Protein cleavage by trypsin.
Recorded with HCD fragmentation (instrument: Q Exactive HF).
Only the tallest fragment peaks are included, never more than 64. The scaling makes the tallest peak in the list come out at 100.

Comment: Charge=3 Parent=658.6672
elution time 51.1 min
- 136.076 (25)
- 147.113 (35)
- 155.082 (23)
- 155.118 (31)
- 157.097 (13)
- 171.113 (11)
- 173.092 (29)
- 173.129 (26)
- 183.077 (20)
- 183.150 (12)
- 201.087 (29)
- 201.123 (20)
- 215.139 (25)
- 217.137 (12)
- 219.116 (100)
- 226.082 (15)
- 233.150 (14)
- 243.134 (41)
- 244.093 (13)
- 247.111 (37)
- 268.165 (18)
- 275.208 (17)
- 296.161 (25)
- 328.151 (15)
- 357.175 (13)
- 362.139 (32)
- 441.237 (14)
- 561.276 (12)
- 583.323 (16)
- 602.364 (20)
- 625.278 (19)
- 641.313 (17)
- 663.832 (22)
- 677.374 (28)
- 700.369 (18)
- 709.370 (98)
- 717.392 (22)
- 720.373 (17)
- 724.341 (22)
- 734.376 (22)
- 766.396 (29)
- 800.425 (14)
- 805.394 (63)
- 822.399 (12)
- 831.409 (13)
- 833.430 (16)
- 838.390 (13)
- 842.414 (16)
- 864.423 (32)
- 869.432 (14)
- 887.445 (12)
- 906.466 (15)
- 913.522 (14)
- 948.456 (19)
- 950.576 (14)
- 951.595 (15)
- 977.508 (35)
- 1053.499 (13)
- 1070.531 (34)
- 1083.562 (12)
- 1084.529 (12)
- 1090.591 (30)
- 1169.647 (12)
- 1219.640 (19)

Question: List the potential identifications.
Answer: EALENPTELLM(+15.99)DNNVKK
Estimated confidence: 0.99

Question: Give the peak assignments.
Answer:
- y(12)++, 709.37
- y(8), 977.51
- y(1), 147.11
- y(7), 864.42
- y(9), 1090.59
- y(13)++, 766.40
- b(2), 201.09
- a(2), 173.09
- y(12)-CH4SO++, 677.37
- b(3)-H2O, 296.16
- y(6), 717.39
- y(5), 602.36
- b(2)-H2O, 183.08
- y(10), 1219.64
- y(6)-NH3, 700.37
- y(2), 275.21
- int PTE, 328.15
- int PTEL, 441.24
- y(7)-CH4SO, 800.43
- int LEN, 357.18
- y(14)-NH3++, 822.40

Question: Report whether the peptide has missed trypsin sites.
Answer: No cut occurred after K16, so the count is 1.

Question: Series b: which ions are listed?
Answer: b2.

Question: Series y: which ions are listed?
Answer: y1, y2, y5, y6, y7, y8, y9, y10, y12 and y13.

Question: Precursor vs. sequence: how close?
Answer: Calculated m/z 658.6665 implies an error of +1.1 ppm.